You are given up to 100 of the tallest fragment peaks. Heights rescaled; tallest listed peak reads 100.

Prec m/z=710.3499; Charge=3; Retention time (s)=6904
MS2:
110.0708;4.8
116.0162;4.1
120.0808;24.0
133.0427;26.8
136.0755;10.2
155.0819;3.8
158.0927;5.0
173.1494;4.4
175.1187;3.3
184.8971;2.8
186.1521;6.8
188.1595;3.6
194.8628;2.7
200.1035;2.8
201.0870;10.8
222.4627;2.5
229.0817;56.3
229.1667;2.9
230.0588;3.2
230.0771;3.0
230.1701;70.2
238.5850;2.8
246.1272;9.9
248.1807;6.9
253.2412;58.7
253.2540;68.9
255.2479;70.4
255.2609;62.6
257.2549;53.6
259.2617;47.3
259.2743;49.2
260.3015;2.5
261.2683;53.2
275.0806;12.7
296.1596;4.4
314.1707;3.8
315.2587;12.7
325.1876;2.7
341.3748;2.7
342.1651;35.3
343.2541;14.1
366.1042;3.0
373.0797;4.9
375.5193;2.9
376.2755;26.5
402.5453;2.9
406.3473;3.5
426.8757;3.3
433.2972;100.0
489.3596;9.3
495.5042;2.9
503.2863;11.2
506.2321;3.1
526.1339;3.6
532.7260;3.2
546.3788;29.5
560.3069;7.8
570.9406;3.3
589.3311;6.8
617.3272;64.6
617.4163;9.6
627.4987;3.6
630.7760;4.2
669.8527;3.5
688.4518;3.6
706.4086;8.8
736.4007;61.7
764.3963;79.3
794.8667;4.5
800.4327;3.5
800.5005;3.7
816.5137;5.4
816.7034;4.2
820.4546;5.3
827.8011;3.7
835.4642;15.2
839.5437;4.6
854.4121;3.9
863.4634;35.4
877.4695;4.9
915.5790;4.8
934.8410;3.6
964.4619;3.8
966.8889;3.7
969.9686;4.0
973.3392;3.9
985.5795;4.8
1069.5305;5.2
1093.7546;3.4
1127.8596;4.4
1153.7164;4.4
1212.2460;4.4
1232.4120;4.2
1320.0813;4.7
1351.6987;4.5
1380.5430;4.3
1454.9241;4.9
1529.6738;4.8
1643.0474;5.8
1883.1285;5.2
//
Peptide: (+229.16)-IC(+57.02)GGFVC(+57.02)NDGNC(+57.02)IGK(+229.16)
ID confidence: confident, 99%
Molecular formula: C83[13C]8H147N23[15N]2O27S3; Theoretical neutral mass: 2128.0269 Da; Precursor error: +0.4 ppm; Bond coverage: 12 of 14; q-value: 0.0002; Measured neutral mass: 2128.028 Da
Fragment ions: 120.0808 [imm(F)] | 133.0427 [imm(C(cam))] | 230.1701 [tag ion] | 275.0806 [int. C(+57.02)GG] | 315.2587 [a1] | 343.2541 [b1] | 376.2755 [y1] | 433.2972 [y2] | 503.2863 [b2] | 546.3788 [y3] | 560.3069 [b3] | 589.3311 [a4] | 617.3272 [b4] | 706.4086 [y4] | 736.4007 [a5] | 764.3963 [b5] | 820.4546 [y5] | 835.4642 [a6] | 863.4634 [b6] | 877.4695 [y6]

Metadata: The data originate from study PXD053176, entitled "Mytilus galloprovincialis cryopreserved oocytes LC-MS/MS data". The sample material stems from Mytilus galloprovincialis. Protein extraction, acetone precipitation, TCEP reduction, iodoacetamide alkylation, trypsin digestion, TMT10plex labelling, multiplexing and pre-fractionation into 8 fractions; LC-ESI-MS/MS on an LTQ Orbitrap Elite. The sample: material: oocytes; multiplexed conditions: seawater control, DMSO 1.5 M, ethylene glycol 1.5 M, each cryoprotectant with flash freezing or monitored slow freezing; fraction: 6. The peptides result from digestion with trypsin. Instrument of acquisition: LTQ Orbitrap Elite.